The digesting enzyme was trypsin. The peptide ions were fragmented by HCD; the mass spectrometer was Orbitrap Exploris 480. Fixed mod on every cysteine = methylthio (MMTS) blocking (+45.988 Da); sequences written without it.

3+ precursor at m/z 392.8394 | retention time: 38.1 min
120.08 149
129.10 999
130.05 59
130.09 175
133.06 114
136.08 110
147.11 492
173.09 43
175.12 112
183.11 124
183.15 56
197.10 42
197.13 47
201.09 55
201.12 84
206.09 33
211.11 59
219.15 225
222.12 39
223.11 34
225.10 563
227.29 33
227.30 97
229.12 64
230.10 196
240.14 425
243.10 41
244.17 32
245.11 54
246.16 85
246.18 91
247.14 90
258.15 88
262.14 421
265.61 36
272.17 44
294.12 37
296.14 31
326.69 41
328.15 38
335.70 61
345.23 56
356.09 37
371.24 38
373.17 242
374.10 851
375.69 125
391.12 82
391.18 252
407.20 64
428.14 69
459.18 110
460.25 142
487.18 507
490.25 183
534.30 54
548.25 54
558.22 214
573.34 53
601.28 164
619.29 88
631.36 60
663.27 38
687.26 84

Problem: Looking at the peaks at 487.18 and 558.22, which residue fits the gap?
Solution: Gap: 71.04 | Match: alanine (A) | Residue mass: 71.04

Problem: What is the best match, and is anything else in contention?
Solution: SHCIAEVEKD
Assignment confidence: very strong, 99%
Other contenders: none close

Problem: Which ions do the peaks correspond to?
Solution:
173.09: AE-CO internal
197.10: a2
201.09: AE internal
201.12: EV-CO internal
211.11: EV-H2O internal
225.10: b2
229.12: EV internal
240.14: EK-H2O internal
245.11: y2-NH3
258.15: EK internal
262.14: y2
356.09: b3-H2O
373.17: y3-H2O
374.10: b3
391.18: y3
459.18: a4
487.18: b4
490.25: y4
558.22: b5
601.28: y5-H2O
619.29: y5
687.26: b6

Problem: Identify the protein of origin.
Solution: Albumin (ALB, P02769, Bos taurus), residues 310 to 319.

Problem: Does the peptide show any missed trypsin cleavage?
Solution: 1 missed, following K9.

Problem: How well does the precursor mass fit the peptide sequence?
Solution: The calculated m/z comes out at 392.8390, for an error of +1.1 ppm.

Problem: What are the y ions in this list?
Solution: y2, y3, y4 and y5.